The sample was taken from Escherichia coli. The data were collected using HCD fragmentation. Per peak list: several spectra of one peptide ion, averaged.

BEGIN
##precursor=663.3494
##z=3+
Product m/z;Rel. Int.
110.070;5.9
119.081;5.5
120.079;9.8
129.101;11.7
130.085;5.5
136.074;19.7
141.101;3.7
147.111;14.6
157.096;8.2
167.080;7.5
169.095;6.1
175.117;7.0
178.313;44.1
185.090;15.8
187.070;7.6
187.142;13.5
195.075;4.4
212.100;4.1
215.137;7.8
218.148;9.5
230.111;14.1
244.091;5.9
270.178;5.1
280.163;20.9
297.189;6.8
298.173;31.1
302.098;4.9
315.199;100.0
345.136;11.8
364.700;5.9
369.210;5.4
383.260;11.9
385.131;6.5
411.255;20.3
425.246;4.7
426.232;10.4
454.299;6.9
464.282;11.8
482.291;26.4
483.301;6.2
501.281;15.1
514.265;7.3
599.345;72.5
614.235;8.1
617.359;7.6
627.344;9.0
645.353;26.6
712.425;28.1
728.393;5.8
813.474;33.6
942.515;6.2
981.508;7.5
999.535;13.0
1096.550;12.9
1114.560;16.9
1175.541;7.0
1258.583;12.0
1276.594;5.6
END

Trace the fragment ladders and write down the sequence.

A precursor at m/z 663.3494 with charge 3+ means a neutral mass of 1987.026 Da.

The y ladder begins at 19.018 (water plus a proton) and is read from the C-terminus:
y1 147.111: +128.093 = K
y2 218.148: +71.037 = A
y3 315.199: +97.051 = P
y ion 599.345: +284.146 = possibly F + H, or Q + R
y ion 712.425: +113.080 = L/I
y ion 813.474: +101.049 = T
y ion 942.515: +129.041 = E
y ion 999.535: +57.020 = G
y ion 1114.560: +115.025 = D
Subtracting the last y ion from MH+: 873.47 = a stretch that the mass alone does not identify

The b-ion series, read from the N-terminus, with a start of 1.007 (one proton):
b2 185.090: +184.083 = possibly P + S
b3 298.173: +113.083 = L/I
b4 411.255: +113.082 = L/I
b5 482.291: +71.036 = A
b6 645.353: +163.062 = Y
b ion 1175.541: +530.188 = a stretch that the mass alone does not identify
b ion 1276.594: +101.053 = T

The complement of y 1114.560 lies 229.13 from b 645.353: possibly K + T

Sequence with mass gaps: [gap 184.083]LLAY[gap 229.13]DGETL[gap 284.146]PAK. Leu and Ile weigh the same, so both are written L.

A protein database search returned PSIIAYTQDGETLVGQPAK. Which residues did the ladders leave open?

- PS: calculated 184.085, observed 184.083
- TQ: calculated 229.106, observed 229.13
- VGQ: calculated 284.148, observed 284.146
The whole peptide comes to 1987.026 Da, against 1987.026 measured.

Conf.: 99%
Labelled peaks:
mz,ion
129.101,y1-18
130.085,y1-17
136.074,imm. Y
141.101,internal PA-28
147.111,y1
157.096,a2
167.080,b2-18
169.095,internal PA
185.090,b2
187.070,internal GE
187.142,internal TL-28
212.100,internal TQ-18
215.137,internal TL
218.148,y2
230.111,internal TQ
244.091,internal QD
270.178,a3
280.163,b3-18
297.189,y3-18
298.173,b3
302.098,internal DGE
315.199,y3
345.136,internal TQD
383.260,a4
411.255,b4
425.246,y4-18
426.232,y4-17
454.299,a5
464.282,b5-18
482.291,b5
483.301,b5 iso1
599.345,y6
617.359,a6
627.344,b6-18
645.353,b6
712.425,y7
728.393,b7-18
813.474,y8
942.515,y9
999.535,y10
1096.550,y11-18
1114.560,y11
1175.541,b11
1258.583,b12-18
1276.594,b12